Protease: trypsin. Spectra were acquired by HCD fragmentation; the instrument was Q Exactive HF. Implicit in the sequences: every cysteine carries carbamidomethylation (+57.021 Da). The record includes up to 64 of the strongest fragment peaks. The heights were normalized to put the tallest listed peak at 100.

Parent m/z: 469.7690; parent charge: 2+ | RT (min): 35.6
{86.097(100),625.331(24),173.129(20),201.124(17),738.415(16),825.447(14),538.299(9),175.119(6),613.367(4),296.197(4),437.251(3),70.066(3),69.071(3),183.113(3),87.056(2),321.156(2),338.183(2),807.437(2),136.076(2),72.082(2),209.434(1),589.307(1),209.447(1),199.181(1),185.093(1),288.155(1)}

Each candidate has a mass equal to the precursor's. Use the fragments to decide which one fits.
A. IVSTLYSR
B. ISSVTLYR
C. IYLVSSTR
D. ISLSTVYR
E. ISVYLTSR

Select D (ISLSTVYR).

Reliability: 0.99
Labelled peaks:
mz,ion
72.082,imm(V)
86.097,imm(L/I)
136.076,imm(Y)
173.129,a(2)
175.119,y(1)
183.113,b(2)-H2O
201.124,b(2)
288.155,SLS internal
296.197,b(3)-H2O
321.156,y(2)-NH3
338.183,y(2)
437.251,y(3)
538.299,y(4)
625.331,y(5)
738.415,y(6)
807.437,y(7)-H2O
825.447,y(7)